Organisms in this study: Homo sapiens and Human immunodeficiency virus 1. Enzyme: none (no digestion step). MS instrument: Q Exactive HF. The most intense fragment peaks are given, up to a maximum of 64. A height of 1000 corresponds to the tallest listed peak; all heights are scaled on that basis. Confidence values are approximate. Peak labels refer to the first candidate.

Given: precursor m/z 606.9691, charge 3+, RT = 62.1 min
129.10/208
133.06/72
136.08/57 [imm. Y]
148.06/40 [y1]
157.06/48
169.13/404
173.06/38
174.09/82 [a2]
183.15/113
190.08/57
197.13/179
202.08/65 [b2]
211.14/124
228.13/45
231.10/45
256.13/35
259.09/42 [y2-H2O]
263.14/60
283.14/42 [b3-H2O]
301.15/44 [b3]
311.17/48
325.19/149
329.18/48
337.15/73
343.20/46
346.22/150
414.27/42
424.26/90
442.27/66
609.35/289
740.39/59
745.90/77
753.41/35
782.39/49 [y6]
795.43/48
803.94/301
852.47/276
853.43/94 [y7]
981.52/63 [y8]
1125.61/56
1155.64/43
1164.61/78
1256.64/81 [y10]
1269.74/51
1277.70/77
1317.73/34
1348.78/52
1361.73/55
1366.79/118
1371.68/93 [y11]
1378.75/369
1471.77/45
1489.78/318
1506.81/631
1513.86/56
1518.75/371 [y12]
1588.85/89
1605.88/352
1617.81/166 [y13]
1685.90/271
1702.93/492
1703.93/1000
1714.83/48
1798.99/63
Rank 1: NSVFDFQKAYKLTEE
Est. probability: 90%
Molecular formula: C83H123N19O27
Calculated monoisotopic mass: 1817.8836 Da
Error: +1.0 ppm
Intensity explained: 15%
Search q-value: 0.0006
Organism: Homo sapiens
Residues whose order the peaks leave open: N1-S2, F6-Q7, Y10-E14